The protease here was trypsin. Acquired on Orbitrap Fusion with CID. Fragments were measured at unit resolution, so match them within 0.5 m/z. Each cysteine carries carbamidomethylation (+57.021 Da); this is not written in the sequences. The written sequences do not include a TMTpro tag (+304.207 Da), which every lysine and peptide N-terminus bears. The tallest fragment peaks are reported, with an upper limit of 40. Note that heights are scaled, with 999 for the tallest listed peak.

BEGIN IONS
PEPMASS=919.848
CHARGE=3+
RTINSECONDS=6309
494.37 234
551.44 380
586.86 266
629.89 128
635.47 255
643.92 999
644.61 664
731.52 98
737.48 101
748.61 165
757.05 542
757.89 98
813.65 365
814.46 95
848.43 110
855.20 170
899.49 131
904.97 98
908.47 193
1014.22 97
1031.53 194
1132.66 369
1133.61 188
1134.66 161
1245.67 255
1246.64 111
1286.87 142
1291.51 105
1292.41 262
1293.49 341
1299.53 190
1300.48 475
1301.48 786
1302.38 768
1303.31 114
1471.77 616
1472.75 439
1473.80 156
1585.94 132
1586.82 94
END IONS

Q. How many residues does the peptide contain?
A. It has 19 residues.

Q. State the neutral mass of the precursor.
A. 2756.522 Da, the result of (m/z minus 1.00728) times 3.

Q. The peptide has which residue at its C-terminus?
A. Arginine (R)

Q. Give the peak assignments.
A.
mz,ion
731.52,y6
1031.53,y9 +DGQ
1132.66,y10 +T
1245.67,y11 +L
1471.77,y13 +PE
1585.94,y14 +N
737.48,b1 +K
494.37,b3 2+ +IH
551.44,b4 2+ +N
586.86,b5 2+ +A
1286.87,b6 +N
643.92,b6 2+
813.65,b9 2+ +PEL
1014.22,b13 2+
1292.41,b18 2+
899.49,y8-NH3
855.20,b10-H2O 2+
757.05,b8 2+ or b15 3+
1133.61,y10 13C
1246.64,y11 13C
1472.75,y13 13C
1586.82,y14 13C

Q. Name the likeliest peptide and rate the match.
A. KIHNANPELTDGQIQAMLR (confidence 0.99)

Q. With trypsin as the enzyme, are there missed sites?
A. 1 left uncut: after K1.